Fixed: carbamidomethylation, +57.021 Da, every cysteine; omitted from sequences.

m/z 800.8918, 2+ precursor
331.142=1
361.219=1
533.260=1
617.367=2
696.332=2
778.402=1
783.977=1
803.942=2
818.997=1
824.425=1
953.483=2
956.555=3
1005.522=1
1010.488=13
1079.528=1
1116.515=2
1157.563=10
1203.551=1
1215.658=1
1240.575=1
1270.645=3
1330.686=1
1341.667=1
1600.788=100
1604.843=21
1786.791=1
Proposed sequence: GAMALFGEKYGDSVR [high, 99%]
Mass error: -1.5 ppm
Explained intensity: 20%
Cleavages seen: 9 of 14
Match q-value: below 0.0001
Neutral mass: 1599.769 Da
Residues the ladder does not order: G1-M3, G11-D12, S13-R15
Peaks accounted for: 331.142 = b4+, 361.219 = y3+, 533.260 = y5+, 696.332 = y6+, 824.425 = y7+, 953.483 = y8+, 1010.488 = y9+, 1157.563 = y10+, 1240.575 = b12+, 1270.645 = y11+, 1341.667 = y12+

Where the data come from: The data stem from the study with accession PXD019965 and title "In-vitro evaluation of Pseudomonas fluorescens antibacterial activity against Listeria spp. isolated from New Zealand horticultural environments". The sample was sourced from Pseudomonas fluorescens. The sample: material: cells; medium: BHI broth; time: 24 h growth; extract: whole-cell lysate, tryptic digest. Proteins were subjected to digestion with trypsin. The data come from TripleTOF 6600.